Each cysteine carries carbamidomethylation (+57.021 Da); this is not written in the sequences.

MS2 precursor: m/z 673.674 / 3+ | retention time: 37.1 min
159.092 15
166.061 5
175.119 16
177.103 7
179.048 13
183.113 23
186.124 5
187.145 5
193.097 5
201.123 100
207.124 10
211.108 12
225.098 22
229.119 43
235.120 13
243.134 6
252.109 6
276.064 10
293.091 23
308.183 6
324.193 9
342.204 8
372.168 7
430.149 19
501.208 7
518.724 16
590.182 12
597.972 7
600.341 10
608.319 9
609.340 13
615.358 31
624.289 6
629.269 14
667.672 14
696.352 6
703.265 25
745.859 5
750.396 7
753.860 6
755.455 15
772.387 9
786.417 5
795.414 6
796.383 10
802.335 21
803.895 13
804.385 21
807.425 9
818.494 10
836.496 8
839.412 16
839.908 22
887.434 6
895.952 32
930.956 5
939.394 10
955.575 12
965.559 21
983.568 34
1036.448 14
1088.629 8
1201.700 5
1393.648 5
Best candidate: EVLAGRPLFPHVLCHNC [near certain]
Theoretical neutral mass: 2017.9979 Da | Intensity explained: 65% | Backbone bonds with an ion: 13 of 16 | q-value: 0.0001 | Protein match: Heterogeneous nuclear ribonucleoprotein U (HNRNPU, Q00839) | Taxon: Homo sapiens | Precursor neutral mass: 2018.000 Da | Stretches of unproven order: E1-V2, G5-R6, P7-L8
Labelled peaks:
201.12  a2
229.12  b2
983.57  b9
895.95  y15(2+)
703.27  y5
293.09  y2
839.91  y14(2+) isotope
965.56  b9-H2O
802.34  y6
430.15  y3
839.41  y14(2+)
518.72  y8(2+)
1036.45  y8
667.67  parent-H2O(3+)
179.05  y1
235.12  internal PH
609.34  b11(2+)
803.90  y13(2+)
955.58  a9
590.18  y4
211.11  b2-H2O
818.49  b8-H2O
939.39  y7
600.34  b11-H2O(2+)
276.06  y2-NH3
207.12  internal PH-CO
324.19  b3-H2O
342.20  b3
836.50  b8
252.11  internal HN
887.43  y15-NH3(2+)
786.42  b14-H2O(2+)
1393.65  y11

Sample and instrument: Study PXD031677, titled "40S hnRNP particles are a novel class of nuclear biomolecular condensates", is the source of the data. The sample was sourced from Homo sapiens. The proteins underwent trypsin digestion.